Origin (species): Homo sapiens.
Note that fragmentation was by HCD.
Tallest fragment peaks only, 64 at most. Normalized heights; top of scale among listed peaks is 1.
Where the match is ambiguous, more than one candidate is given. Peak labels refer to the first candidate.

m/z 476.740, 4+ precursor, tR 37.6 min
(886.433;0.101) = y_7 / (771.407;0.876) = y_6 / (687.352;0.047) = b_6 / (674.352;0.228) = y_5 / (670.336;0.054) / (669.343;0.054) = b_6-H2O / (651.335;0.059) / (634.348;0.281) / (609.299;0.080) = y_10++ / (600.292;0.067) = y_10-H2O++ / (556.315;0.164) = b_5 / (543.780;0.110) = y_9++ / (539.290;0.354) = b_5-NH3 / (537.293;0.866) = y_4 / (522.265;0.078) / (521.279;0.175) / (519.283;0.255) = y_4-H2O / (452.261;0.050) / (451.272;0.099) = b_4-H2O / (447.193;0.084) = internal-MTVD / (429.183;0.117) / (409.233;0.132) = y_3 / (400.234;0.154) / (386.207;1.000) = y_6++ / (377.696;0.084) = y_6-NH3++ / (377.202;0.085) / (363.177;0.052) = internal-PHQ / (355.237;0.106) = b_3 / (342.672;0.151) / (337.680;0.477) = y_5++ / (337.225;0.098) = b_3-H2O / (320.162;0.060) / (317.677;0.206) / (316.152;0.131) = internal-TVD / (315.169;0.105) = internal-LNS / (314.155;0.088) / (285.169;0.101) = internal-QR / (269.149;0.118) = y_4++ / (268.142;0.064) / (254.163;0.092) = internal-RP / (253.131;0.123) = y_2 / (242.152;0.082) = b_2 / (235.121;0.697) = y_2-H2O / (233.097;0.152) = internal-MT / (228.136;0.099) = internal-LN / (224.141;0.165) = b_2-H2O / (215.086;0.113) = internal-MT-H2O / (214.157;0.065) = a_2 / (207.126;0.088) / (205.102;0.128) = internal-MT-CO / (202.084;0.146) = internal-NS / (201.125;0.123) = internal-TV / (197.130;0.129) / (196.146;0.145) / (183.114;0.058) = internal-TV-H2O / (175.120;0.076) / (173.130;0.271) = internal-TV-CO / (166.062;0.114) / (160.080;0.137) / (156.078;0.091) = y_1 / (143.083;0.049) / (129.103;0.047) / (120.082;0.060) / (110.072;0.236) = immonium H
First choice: QLLNSMMTVDPHQRPH
Certainty: 99%
Modifications: none; Formula: C80H130N26O24S2; Calculated monoisotopic mass: 1902.9193 Da; Cleavages seen: 12 of 15; Organism: Homo sapiens